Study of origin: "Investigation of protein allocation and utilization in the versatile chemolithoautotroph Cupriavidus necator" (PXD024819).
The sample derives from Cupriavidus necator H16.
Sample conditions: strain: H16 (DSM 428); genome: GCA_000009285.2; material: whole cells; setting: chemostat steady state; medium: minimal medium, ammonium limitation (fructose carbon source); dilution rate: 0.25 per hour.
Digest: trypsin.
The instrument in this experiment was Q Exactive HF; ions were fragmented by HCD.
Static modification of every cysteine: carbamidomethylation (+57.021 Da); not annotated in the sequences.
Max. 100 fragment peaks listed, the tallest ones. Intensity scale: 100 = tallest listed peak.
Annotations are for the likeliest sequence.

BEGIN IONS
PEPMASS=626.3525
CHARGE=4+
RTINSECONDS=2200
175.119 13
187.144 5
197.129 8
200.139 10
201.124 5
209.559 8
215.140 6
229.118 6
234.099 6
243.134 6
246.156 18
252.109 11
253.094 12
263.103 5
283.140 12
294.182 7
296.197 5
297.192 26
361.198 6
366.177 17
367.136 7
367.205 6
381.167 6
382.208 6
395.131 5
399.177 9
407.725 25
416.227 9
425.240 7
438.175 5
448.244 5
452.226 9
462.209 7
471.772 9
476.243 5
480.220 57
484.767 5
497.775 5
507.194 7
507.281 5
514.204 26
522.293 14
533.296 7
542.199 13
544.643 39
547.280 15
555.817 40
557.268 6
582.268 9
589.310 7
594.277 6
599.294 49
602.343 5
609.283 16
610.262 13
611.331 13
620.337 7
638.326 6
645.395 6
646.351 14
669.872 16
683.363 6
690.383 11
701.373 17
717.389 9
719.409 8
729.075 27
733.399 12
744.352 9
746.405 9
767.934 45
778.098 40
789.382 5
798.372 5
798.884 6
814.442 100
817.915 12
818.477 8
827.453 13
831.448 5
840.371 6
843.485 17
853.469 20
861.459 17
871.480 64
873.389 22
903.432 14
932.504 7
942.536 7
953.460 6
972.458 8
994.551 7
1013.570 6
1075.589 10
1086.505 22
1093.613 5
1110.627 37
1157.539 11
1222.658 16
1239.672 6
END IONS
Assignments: y(1) at 175.119 | y(2) at 246.156 | y(4) at 476.243 | y(5) at 547.280 | y(6) at 646.351 | y(7) at 717.389 | y(8) at 814.442 | y(8)++ at 407.725 | y(9) at 942.536 | y(9)++ at 471.772 | y(10) at 1013.570 | y(11) at 1110.627 | y(11)++ at 555.817 | y(12) at 1239.672 | y(12)++ at 620.337 | y(13)++ at 669.872 | y(14)++ at 719.409 | y(15)++ at 767.934 | y(16)+++ at 544.643 | y(22)+++ at 729.075 | y(23)+++ at 778.098 | b(6) at 602.343 | b(9) at 871.480 | b(10)++ at 484.767 | b(11)++ at 533.296 | y(12)-H2O++ at 611.331 | b(9)-H2O at 853.469 | a(9) at 843.485 | int. PV at 197.129 | int. AK at 200.139 | int. VE-CO at 201.124 | int. VE at 229.118 | int. PPV at 294.182 | int. PVV at 296.197 | int. PAK at 297.192 | int. PVVE at 425.240 | int. PPVVE at 522.293
Rank 1: GLFGARPATPPVVEPAKPAVATEAR
Confidence: 99%
Chemical formula: C113H184N32O32
Monoisotopic mass: 2501.3754 Da
Error: +2.2 ppm
Explained intensity: 51%
Protein: Ribonuclease E (cafA2, Q0K8K8)
Residues: 579-603
Species: Cupriavidus necator
Measured neutral mass: 2501.381 Da
Order not shown by the fragments: G1-L2, G4-R6, P7-T9, T22-E23